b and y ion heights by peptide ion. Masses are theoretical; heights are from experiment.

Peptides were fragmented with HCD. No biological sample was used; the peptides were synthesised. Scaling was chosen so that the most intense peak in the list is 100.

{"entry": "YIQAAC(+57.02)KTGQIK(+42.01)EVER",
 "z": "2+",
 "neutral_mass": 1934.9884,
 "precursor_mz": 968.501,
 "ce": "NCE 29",
 "mass_to_charge": [277.155, 405.213, 476.250, 532.273, 547.287, 695.361, 702.378, 730.880, 766.398, 815.462, 830.428, 936.461, 1000.542, 1101.590, 1229.685, 1389.715, 1460.753, 1531.790],
 "rel": [11, 42, 17, 13, 13, 11, 38, 22, 39, 20, 50, 14, 75, 100, 45, 69, 43, 20],
 "ion": ["b2", "b3", "b4", "y4", "b5", "y11^2+", "y5", "y12^2+", "y13^2+", "y6", "y14^2+", "b8", "y8", "y9", "y10", "y11", "y12", "y13"]}

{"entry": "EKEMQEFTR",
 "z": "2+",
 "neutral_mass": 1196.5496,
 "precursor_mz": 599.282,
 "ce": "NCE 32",
 "mass_to_charge": [175.119, 258.145, 276.167, 387.187, 423.235, 518.228, 534.761, 552.278, 646.286, 680.336, 811.377, 922.398, 940.419],
 "rel": [11, 7, 10, 17, 21, 2, 21, 33, 2, 44, 67, 11, 100],
 "ion": ["y1", "b2", "y2", "b3", "y3", "b4", "y8^2+", "y4", "b5", "y5", "y6", "b7", "y7"]}

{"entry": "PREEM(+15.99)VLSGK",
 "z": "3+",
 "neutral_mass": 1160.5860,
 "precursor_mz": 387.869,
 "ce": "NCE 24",
 "mass_to_charge": [147.113, 202.629, 204.134, 252.163, 254.161, 256.627, 291.166, 325.681, 330.145, 379.679, 383.204, 404.250, 436.221, 503.319, 512.246, 532.774, 659.282, 758.350],
 "rel": [13, 5, 21, 1, 7, 20, 82, 1, 100, 17, 6, 84, 2, 36, 29, 11, 56, 33],
 "ion": ["y1", "y4^2+", "y2", "y5^2+", "b2", "b4^2+", "y3", "y6^2+", "b5^2+", "b6^2+", "b3", "y4", "b7^2+", "y5", "b4", "y9^2+", "b5", "b6"]}

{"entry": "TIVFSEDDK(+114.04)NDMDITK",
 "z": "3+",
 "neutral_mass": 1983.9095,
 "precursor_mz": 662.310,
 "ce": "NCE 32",
 "mass_to_charge": [147.113, 215.139, 248.160, 314.207, 361.245, 476.271, 607.312, 654.790, 722.339, 762.828, 836.382, 885.896, 1078.520, 1193.547, 1308.574, 1437.616, 1524.648],
 "rel": [33, 100, 56, 16, 20, 24, 29, 7, 24, 26, 64, 15, 22, 13, 23, 6, 17],
 "ion": ["y1", "b2", "y2", "b3", "y3", "y4", "y5", "y10^2+", "y6", "y12^2+", "y7", "y14^2+", "y8", "y9", "y10", "y11", "y12"]}

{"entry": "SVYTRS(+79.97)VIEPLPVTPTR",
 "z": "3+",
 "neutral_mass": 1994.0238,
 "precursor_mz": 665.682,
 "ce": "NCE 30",
 "mass_to_charge": [175.119, 187.108, 335.698, 373.219, 392.240, 437.197, 440.766, 474.267, 493.739, 558.260, 573.336, 606.787, 663.329, 670.388, 694.863, 774.318, 783.472, 823.437, 873.387, 880.525, 904.969, 986.471, 1009.568, 1115.513, 1325.650],
 "rel": [3, 4, 40, 4, 2, 2, 5, 13, 4, 19, 6, 23, 6, 100, 3, 3, 5, 2, 8, 30, 14, 12, 3, 36, 13],
 "ion": ["y1", "b2", "y6^2+", "y3", "y7^2+", "b7^2+", "y8^2+", "y4", "b8^2+", "b9^2+", "y5", "b10^2+", "b11^2+", "y6", "y12^2+", "b6", "y7", "y14^2+", "b7", "y8", "y15^2+", "b8", "y9", "b9", "b11"]}

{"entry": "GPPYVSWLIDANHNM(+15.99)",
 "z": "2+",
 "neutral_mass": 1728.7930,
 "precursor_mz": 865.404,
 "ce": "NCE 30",
 "mass_to_charge": [155.081, 252.134, 280.096, 415.198, 417.155, 514.266, 531.198, 601.298, 602.235, 717.262, 787.377, 830.346, 836.893, 900.461, 943.430, 1129.510, 1216.542, 1315.610, 1478.673, 1575.726],
 "rel": [85, 59, 10, 64, 41, 88, 22, 21, 30, 58, 9, 48, 19, 9, 46, 36, 100, 28, 9, 31],
 "ion": ["b2", "b3", "y2", "b4", "y3", "b5", "y4", "b6", "y5", "y6", "b7", "y7", "y14^2+", "b8", "y8", "y9", "y10", "y11", "y12", "y13"]}

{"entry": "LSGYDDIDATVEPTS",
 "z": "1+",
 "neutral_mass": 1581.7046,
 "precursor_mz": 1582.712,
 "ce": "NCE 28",
 "mass_to_charge": [207.098, 304.150, 433.193, 536.235, 651.262, 764.346, 879.373, 950.410, 1051.458, 1150.526, 1279.569],
 "rel": [12, 65, 24, 32, 100, 62, 74, 71, 34, 34, 63],
 "ion": ["y2", "y3", "y4", "b5", "b6", "b7", "b8", "b9", "b10", "b11", "b12"]}

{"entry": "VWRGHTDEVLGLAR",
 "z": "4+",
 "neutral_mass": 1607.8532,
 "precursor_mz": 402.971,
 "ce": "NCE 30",
 "mass_to_charge": [175.119, 246.156, 286.155, 318.672, 359.240, 369.196, 416.262, 426.709, 442.256, 491.230, 529.346, 540.765, 636.336, 852.411, 981.454],
 "rel": [24, 31, 2, 5, 11, 5, 100, 51, 1, 93, 12, 21, 11, 6, 11],
 "ion": ["y1", "y2", "b2", "b5^2+", "y3", "b6^2+", "y4", "b7^2+", "b3", "b8^2+", "y5", "b9^2+", "b5", "b7", "b8"]}

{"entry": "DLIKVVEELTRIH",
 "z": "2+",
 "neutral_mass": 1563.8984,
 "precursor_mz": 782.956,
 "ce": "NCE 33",
 "mass_to_charge": [156.077, 229.118, 269.161, 342.202, 425.262, 470.297, 526.310, 569.366, 612.359, 639.394, 648.880, 668.434, 668.901, 705.422, 725.443, 768.436, 897.479, 996.547, 1095.616, 1223.711, 1296.752],
 "rel": [100, 51, 14, 25, 7, 7, 14, 35, 35, 12, 14, 10, 13, 11, 5, 22, 34, 67, 55, 22, 4],
 "ion": ["y1", "b2", "y2", "b3", "y3", "b4", "y4", "b5", "y10^2+", "y5", "b11^2+", "b6", "y11^2+", "b12^2+", "y12^2+", "y6", "y7", "y8", "y9", "y10", "b11"]}

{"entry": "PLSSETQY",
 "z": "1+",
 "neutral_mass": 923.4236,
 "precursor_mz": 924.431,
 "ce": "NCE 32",
 "mass_to_charge": [182.081, 211.144, 298.176, 310.140, 385.208, 411.187, 514.251, 540.230, 615.298, 714.294, 743.357],
 "rel": [4, 97, 100, 29, 30, 17, 74, 4, 37, 4, 32],
 "ion": ["y1", "b2", "b3", "y2", "b4", "y3", "b5", "y4", "b6", "y6", "b7"]}

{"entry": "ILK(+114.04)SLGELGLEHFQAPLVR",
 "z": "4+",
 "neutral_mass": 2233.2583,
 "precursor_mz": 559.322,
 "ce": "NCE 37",
 "mass_to_charge": [175.119, 227.175, 242.666, 274.187, 342.214, 387.271, 469.313, 484.277, 484.324, 548.799, 555.361, 605.341, 633.851, 669.429, 683.420, 690.393, 726.451, 754.915, 783.425, 830.488, 839.967, 840.459, 855.493, 883.483, 967.547, 1096.590, 1209.674, 1266.695],
 "rel": [32, 17, 7, 7, 2, 6, 10, 36, 44, 13, 47, 11, 85, 3, 75, 36, 6, 6, 24, 100, 8, 10, 15, 15, 41, 18, 3, 8],
 "ion": ["y1", "b2", "y4^2+", "y2", "y6^2+", "y3", "b3", "y8^2+", "y4", "y9^2+", "y5", "y10^2+", "y11^2+", "b5", "y6", "y12^2+", "b6", "y13^2+", "y14^2+", "y7", "y15^2+", "b14^2+", "b7", "y16^2+", "y8", "y9", "y10", "y11"]}

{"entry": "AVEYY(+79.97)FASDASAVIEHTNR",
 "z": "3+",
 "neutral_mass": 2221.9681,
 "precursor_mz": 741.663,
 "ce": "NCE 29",
 "mass_to_charge": [171.113, 175.119, 300.155, 390.210, 470.254, 513.770, 527.268, 549.289, 606.802, 650.318, 656.311, 685.837, 759.371, 769.395, 868.464, 880.886, 939.501, 962.417, 1026.533, 1026.939, 1097.570, 1212.597, 1299.629],
 "rel": [70, 7, 38, 12, 7, 11, 40, 13, 12, 91, 34, 83, 100, 54, 35, 87, 26, 80, 29, 22, 17, 9, 13],
 "ion": ["b2", "y1", "b3", "y3", "y8^2+", "y9^2+", "y4", "y10^2+", "y11^2+", "y12^2+", "y5", "y13^2+", "y14^2+", "y6", "y7", "y15^2+", "y8", "y16^2+", "y9", "y17^2+", "y10", "y11", "y12"]}

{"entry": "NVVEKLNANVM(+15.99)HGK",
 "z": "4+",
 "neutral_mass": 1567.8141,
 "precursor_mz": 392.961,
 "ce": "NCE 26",
 "mass_to_charge": [147.113, 204.134, 214.119, 244.618, 285.666, 294.152, 341.193, 351.174, 376.538, 386.692, 419.552, 443.714, 452.575, 485.598, 488.229, 500.256, 564.303, 570.325, 587.297, 628.824, 678.359, 701.340, 772.377, 886.420, 999.504],
 "rel": [11, 38, 5, 5, 7, 22, 57, 37, 6, 93, 12, 89, 29, 20, 100, 66, 23, 8, 94, 45, 32, 79, 32, 23, 17],
 "ion": ["y1", "y2", "b2", "y4^2+", "b5^2+", "y5^2+", "y3", "y6^2+", "y10^3+", "y7^2+", "y11^3+", "y8^2+", "y12^3+", "y13^3+", "y4", "y9^2+", "y10^2+", "b5", "y5", "y11^2+", "y12^2+", "y6", "y7", "y8", "y9"]}